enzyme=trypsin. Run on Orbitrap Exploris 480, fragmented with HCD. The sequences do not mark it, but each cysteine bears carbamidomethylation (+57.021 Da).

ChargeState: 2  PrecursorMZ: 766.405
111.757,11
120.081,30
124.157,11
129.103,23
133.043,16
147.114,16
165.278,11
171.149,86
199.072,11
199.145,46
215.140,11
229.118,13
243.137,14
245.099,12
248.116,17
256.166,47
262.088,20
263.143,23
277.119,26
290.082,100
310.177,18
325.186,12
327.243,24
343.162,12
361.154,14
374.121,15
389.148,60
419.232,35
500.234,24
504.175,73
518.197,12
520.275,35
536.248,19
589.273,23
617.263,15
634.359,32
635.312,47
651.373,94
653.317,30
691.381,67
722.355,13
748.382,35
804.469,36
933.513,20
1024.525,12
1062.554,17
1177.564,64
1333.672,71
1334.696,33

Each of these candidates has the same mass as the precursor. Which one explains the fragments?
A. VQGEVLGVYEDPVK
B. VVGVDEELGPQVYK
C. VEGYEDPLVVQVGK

Best fit: B
Looking at matched b and y ions, we get 1 for A, 10 for B and 2 for C.

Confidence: 0.99
Fragment annotation:
mz,ion
147.11,y(1)
310.18,y(2)
634.36,y(5)
691.38,y(6)
804.47,y(7)
933.51,y(8)
1062.55,y(9)
1333.67,y(12)
199.15,b(2)
256.17,b(3)
129.10,y(1)-H2O
520.28,y(4)-NH3
171.15,a(2)
325.19,int(PQV)
374.12,int(DEE)